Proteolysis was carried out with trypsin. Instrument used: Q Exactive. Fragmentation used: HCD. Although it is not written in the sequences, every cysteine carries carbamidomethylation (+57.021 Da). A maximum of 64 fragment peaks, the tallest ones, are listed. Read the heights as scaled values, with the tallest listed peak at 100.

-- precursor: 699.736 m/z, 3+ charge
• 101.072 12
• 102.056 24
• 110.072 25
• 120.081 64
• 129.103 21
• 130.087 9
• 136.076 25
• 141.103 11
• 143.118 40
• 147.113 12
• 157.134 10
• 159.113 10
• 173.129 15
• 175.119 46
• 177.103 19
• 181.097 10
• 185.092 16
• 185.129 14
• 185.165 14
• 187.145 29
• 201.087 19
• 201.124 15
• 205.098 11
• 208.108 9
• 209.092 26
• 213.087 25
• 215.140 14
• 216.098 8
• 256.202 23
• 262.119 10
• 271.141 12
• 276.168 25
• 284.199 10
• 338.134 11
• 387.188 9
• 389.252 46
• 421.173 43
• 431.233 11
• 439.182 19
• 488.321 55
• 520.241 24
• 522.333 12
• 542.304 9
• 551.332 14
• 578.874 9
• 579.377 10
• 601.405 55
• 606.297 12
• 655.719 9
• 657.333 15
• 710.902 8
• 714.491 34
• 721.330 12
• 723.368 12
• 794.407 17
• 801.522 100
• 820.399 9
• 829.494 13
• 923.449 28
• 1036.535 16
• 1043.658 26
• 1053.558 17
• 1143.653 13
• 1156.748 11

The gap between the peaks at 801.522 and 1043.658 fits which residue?
They sit 242.136 apart, and that matches lysine (K) with a diglycine remnant of ubiquitin (residue mass 242.138).

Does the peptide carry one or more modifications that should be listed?
Yes, record a diglycine remnant of ubiquitin on K11.

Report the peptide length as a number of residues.
Number of residues: 18.

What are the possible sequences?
{"QPETVSVAELK(gg)SLLVLTR": 0.99}

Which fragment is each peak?
801.522  y7
488.321  y4
601.405  y5
389.252  y3
175.119  y1
714.491  y6
187.145  int. LT-CO
923.449  b9-H2O
209.092  b2-NH3
1043.658  y8
276.168  y2
102.056  imm(E)
201.087  int. AE
439.182  b4-NH3
794.407  b8-H2O
1036.535  b10-H2O
173.129  int. TV-CO
201.124  int. TV
215.140  int. LT
522.333  y8++
101.072  a1
723.368  b7-H2O
1156.748  y9
338.134  b3-NH3
579.377  y9++ isotope
208.108  b2-H2O
387.188  int. SVAE
578.874  y9++

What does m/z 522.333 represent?
The peak at m/z 522.333 belongs to y8++, i.e. the last 8 residues (KSLLVLTR), charge 2+.

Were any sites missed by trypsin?
No missed sites.

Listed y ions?
y1, y2, y3, y4, y5, y6, y7, y8 and y9.

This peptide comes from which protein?
Mdm2-binding protein (MTBP, Q96DY7), residues 490 to 507.